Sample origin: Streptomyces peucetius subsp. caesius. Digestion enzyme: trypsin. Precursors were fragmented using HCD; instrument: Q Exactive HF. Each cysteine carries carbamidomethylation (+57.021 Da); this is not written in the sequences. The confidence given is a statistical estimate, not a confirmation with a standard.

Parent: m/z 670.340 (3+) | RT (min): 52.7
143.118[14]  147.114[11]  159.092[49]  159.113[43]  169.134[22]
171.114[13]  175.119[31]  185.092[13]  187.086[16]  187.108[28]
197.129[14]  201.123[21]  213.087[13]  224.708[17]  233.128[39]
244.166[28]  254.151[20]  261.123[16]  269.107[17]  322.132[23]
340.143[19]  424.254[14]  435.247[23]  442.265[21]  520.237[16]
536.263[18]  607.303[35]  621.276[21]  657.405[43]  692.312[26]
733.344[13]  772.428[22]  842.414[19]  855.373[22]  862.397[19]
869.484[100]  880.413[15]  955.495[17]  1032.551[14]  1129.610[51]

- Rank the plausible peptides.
  HMAPVAWSPYPDAAQVLR 0.99

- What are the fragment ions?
  y1: 175.119
y6: 657.405
y7: 772.428
y8: 869.484
y8++: 435.247
y9: 1032.551
y10: 1129.610
b2: 269.107
b3: 340.143
b5: 536.263
b6: 607.303
b8: 880.413
b3-H2O: 322.132
b8-H2O: 862.397
int VA-CO: 143.118
int PV-CO: 169.134
int VA: 171.114
int SP: 185.092
int PV: 197.129
int PD: 213.087
int PY-CO: 233.128
int PY: 261.123
imm W: 159.092

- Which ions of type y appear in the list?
  y1, y6, y7, y8, y9 and y10.

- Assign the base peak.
  m/z 869.484: y8, the last 8 residues (PDAAQVLR), charge 1+.

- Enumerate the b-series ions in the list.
  b2, b3, b5, b6 and b8.